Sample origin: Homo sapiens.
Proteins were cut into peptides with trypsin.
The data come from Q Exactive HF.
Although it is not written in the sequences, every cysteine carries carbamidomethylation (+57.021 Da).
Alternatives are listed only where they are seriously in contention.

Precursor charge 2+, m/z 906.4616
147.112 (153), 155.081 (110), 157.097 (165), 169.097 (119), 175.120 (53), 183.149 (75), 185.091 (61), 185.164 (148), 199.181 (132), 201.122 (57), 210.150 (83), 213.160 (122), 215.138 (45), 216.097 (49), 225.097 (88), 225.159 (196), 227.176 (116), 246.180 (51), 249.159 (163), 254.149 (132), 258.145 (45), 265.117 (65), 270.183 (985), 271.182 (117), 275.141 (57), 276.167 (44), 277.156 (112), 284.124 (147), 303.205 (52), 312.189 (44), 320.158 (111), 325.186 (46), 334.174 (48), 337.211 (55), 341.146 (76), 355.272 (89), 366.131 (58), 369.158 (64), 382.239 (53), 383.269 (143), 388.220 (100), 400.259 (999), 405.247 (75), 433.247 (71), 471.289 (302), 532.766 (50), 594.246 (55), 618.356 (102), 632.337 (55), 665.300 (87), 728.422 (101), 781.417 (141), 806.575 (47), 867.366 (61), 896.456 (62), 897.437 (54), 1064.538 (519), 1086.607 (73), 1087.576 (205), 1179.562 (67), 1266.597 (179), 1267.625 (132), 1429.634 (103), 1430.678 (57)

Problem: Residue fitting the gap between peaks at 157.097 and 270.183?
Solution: The residue matching the gap of 113.086 is leucine or isoleucine (L/I), residue mass 113.084.

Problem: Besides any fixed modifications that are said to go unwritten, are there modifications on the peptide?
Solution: No, there is none to report.

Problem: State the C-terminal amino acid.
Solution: Lysine [K].

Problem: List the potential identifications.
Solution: GVILYSDPADYFAPGVK (99%)

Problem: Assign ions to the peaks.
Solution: 147.112 y1, 155.081 PG internal, 157.097 b2, 169.097 PA internal, 185.164 VI-28 internal, 199.181 IL-28 internal, 213.160 VI internal, 227.176 IL internal, 246.180 y2, 249.159 LY-28 internal, 254.149 PGV internal, 270.183 b3, 277.156 LY internal, 284.124 DPA internal, 303.205 y3, 325.186 APGV internal, 355.272 a4, 366.131 YSD internal, 383.269 b4, 400.259 y4, 471.289 y5, 532.766 y10^2, 618.356 y6, 781.417 y7, 896.456 y8, 1064.538 y10, 1179.562 y11, 1266.597 y12